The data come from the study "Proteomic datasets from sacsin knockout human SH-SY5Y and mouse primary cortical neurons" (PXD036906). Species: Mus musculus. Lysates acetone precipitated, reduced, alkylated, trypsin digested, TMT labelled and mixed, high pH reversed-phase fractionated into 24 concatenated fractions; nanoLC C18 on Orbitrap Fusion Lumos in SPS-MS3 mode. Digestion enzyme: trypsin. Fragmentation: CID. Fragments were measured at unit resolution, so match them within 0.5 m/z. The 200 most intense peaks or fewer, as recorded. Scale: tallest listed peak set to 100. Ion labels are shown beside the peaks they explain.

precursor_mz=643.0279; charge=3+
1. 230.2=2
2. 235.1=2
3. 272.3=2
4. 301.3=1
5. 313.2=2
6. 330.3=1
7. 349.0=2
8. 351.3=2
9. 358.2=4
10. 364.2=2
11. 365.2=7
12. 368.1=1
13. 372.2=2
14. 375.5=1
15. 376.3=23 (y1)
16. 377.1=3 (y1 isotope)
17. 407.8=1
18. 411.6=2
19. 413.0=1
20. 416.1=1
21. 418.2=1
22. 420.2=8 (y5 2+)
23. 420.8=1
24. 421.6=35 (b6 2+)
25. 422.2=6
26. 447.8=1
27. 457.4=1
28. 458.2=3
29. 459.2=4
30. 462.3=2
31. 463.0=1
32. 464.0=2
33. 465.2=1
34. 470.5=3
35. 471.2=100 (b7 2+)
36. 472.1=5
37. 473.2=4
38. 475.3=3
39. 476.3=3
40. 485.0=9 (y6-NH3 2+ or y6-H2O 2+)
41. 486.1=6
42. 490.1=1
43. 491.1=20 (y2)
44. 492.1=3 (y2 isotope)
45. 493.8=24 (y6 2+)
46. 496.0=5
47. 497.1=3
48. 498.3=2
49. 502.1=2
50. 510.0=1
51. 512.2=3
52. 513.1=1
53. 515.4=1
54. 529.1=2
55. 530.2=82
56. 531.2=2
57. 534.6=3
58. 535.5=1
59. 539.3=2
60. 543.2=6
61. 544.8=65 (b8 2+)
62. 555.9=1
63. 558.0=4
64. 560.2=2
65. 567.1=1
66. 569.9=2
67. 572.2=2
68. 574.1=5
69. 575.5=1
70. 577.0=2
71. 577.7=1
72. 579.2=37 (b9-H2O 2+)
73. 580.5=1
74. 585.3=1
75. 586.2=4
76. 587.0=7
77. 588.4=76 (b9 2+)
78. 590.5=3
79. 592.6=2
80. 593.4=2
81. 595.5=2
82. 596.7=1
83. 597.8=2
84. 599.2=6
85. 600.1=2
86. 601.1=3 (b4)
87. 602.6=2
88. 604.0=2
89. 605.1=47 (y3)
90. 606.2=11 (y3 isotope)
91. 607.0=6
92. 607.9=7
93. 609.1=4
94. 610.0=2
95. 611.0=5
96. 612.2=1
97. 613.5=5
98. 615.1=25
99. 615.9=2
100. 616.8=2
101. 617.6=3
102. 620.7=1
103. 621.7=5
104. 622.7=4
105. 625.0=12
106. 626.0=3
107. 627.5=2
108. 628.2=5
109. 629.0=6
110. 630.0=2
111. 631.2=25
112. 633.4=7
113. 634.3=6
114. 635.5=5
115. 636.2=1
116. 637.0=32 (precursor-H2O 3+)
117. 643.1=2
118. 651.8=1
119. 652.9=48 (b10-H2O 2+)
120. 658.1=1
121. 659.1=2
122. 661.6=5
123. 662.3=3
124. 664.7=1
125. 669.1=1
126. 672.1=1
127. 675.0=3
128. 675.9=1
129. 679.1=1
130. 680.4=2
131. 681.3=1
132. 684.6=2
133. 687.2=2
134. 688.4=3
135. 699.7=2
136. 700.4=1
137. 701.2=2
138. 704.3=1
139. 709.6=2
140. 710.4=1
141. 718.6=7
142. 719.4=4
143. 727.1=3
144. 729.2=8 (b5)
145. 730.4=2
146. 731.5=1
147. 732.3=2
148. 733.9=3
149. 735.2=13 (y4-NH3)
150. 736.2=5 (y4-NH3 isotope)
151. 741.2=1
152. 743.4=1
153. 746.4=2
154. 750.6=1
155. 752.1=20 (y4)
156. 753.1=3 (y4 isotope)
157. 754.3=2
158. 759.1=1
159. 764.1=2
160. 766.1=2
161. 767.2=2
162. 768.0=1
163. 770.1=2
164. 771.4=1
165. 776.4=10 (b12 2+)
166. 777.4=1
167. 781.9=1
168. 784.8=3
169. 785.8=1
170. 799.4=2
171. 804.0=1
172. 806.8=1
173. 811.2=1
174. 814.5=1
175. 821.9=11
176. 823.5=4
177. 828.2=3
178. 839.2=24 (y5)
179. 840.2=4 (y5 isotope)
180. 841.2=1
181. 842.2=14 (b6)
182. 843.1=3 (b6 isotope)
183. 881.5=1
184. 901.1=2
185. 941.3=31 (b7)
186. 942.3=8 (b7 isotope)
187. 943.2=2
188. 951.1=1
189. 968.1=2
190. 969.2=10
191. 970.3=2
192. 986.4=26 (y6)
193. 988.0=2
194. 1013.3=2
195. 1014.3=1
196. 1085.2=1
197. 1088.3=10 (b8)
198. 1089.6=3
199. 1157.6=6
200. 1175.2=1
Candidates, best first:
1. [TMT6plex]-SVGQQLVFSFNDK[TMT6plex] (99%)
PTMs: a TMT 6/10/11-plex tag on the N-terminus and a TMT 6/10/11-plex tag on K13
Formula: C82[13C]8H141N19[15N]2O25
Monoisotopic mass: 1926.0617 Da
Mass error: +0.1 ppm
Stretches of unproven order: S1-Q4